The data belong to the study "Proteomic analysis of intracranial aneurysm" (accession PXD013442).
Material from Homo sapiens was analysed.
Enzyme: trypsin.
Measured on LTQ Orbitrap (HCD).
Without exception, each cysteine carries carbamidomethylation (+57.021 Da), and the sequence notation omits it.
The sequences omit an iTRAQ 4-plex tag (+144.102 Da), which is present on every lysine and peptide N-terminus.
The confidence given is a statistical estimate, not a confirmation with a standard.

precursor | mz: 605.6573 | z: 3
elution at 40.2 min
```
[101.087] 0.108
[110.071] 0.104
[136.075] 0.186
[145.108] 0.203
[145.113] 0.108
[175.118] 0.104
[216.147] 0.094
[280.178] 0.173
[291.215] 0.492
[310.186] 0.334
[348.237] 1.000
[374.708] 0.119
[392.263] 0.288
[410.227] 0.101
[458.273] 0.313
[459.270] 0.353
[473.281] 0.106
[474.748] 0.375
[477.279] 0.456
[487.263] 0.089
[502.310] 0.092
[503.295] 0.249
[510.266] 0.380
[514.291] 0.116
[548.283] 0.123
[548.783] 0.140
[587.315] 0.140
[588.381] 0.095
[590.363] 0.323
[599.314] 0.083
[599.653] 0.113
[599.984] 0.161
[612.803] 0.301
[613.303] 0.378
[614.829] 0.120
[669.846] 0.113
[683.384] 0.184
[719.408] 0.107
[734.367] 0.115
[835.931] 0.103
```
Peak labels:
291.215	y1 +K
392.263	y2 +T
683.384	y4 +YQ
310.186	b3(2+) +SKD
374.708	b4(2+) +E
410.227	b5(2+) +A
474.748	b6(2+) +E
510.266	b7(2+) +A
502.310	y3-H2O
503.295	y3-NH3
136.075	immonium Y
145.108	intact tag
Plausible peptides:
- SKDEAEALYQTK [90%]
Modifications: only the fixed ones
Explained intensity: 35%
Backbone bonds with an ion: 8 of 11
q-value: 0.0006
Protein's organism: Homo sapiens
Precursor neutral mass: 1813.950 Da
Order not fixed by the main ion series: S1-D3, Y9-Q10